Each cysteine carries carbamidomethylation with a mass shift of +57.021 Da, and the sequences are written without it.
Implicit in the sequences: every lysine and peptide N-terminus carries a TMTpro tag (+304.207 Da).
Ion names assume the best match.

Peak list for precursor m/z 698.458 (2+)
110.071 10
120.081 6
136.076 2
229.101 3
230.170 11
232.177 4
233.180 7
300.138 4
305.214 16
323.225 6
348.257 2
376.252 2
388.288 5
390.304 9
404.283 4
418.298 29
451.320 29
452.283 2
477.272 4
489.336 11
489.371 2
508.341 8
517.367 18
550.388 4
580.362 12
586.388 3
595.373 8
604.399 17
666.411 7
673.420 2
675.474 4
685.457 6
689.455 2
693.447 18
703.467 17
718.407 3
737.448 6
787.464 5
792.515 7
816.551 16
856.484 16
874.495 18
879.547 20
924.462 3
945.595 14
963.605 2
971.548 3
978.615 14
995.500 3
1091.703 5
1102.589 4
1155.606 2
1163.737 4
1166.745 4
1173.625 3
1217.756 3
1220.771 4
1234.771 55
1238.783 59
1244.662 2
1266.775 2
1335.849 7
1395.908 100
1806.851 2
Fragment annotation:
305.214,tag ion
390.304,a1
418.298,b1
451.320,y1
489.371,a2
517.367,b2
580.362,y2
586.388,b3-H2O
604.399,b3
675.474,a4
685.457,b4-H2O
689.455,precursor-H2O 2+
693.447,y3
703.467,b4
792.515,y4
816.551,b5
879.547,y5
945.595,b6
978.615,y6
1395.908,precursor
Call: LVSVLEK (prob. 99%)
Molecular formula: C52[13C]14H116N10[15N]4O17 | Monoisotopic mass: 1394.8994 Da | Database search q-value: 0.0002 | Neutral mass: 1394.901 Da

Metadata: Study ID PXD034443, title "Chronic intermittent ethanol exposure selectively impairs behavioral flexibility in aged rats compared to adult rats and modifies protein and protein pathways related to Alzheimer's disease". The sample was prepared from Rattus norvegicus. Experimental condition: material: hippocampus; time: aged (70 weeks old at start); tmt mix: ethanol gavage and water gavage rats; fraction: 16. Enzyme: trypsin. Tandem mass spectra were obtained on Q Exactive HF.